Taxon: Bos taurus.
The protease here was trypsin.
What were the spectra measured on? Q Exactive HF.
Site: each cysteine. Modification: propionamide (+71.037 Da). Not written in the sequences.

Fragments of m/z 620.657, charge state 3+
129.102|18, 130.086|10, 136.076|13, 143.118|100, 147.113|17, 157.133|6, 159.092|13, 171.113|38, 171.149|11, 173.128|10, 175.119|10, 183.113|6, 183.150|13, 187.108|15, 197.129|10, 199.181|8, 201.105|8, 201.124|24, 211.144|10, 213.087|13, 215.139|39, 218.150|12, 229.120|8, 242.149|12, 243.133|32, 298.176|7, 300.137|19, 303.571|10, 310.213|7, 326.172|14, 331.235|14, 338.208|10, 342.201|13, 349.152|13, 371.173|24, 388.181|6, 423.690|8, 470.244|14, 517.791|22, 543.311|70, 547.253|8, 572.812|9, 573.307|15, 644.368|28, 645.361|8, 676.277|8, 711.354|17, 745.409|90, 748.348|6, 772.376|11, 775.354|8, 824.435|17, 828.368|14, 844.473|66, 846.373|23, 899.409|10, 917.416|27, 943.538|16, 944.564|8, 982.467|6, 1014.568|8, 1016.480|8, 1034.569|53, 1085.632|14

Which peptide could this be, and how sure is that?
GIGN[+0.9840]GFPMAAVVTTPDIAK
Est. probability: 0.90

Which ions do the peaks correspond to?
y1-H2O: 129.102
y1-NH3: 130.086
a2: 143.118
y1: 147.113
b2: 171.113
y2-NH3: 201.124
PD internal: 213.087
y2: 218.150
DI internal: 229.120
AAV internal: 242.149
PMA internal: 300.137
PDI internal: 326.172
y3: 331.235
PMAA internal: 371.173
PMAAV internal: 470.244
y5: 543.311
b6: 547.253
y6: 644.368
y7: 745.409
b8: 775.354
b9-H2O: 828.368
y8: 844.473
b9: 846.373
b10-H2O: 899.409
b10: 917.416
y9: 943.538
y10: 1014.568
b11: 1016.480
y11: 1085.632